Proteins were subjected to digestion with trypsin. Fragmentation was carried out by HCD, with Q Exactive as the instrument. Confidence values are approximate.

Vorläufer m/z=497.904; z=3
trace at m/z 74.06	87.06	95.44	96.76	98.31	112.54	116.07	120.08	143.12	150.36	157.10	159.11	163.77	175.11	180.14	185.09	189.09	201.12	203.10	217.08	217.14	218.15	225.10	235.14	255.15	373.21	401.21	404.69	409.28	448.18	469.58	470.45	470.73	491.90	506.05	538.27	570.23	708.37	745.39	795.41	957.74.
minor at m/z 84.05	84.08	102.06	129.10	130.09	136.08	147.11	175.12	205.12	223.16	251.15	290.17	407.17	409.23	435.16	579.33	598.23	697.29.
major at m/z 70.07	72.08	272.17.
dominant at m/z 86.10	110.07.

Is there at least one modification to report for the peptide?
Modified: yes (cyclisation to pyroglutamate on the N-terminus).

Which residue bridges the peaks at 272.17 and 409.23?
The separation is 137.06, consistent with histidine (H) at residue mass 137.06.

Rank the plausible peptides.
[-17.0265]-QADHYVSEGLHPR
Estimated confidence: near certain

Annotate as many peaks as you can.
70.07 imm. P, 72.08 imm. V, 84.05 a1, 86.10 imm. L/I, 102.06 imm. E, 110.07 imm. H, 136.08 imm. Y, 175.12 y1, 189.09 internal SE-28, 205.12 y3^2, 217.08 internal SE, 223.16 internal LH-28, 251.15 internal LH, 255.15 y2-17, 272.17 y2, 290.17 y5^2, 407.17 a4, 409.23 y3, 435.16 b4, 448.18 b8-18^2, 491.90 parent-18^3, 570.23 a5, 579.33 y5, 598.23 b5, 697.29 b6, 708.37 y6, 795.41 y7